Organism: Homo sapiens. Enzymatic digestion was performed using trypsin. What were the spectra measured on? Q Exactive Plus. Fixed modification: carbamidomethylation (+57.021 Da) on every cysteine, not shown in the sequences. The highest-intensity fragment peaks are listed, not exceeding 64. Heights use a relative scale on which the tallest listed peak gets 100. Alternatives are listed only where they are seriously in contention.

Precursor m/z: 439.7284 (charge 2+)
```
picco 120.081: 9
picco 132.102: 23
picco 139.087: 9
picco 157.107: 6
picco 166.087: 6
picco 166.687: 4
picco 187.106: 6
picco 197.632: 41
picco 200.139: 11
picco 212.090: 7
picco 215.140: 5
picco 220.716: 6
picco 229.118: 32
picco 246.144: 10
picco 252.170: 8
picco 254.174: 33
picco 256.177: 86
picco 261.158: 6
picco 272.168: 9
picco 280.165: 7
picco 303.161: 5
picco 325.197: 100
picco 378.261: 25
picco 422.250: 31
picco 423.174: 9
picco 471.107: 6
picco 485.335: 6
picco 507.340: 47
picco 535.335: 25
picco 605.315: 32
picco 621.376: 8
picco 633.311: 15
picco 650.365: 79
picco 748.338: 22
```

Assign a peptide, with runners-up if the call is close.
RVS(+79.97)PLNL (prob. 0.99)

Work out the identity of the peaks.
132.10 -> y1 | 229.12 -> y2-NH3 | 246.14 -> y2 | 256.18 -> b2 | 325.20 -> b3-H3PO4 | 422.25 -> b4-H3PO4 | 423.17 -> b3 | 535.34 -> b5-H3PO4 | 605.32 -> a5 | 633.31 -> b5

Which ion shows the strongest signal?
The m/z 325.197 peak is b3-H3PO4, meaning the first 3 residues (RVS), charge 1+ after loss of phosphoric acid.

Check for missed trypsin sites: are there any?
Uncut after R1; total 1.

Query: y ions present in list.
y1 and y2.

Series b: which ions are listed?
b2, b3 and b5.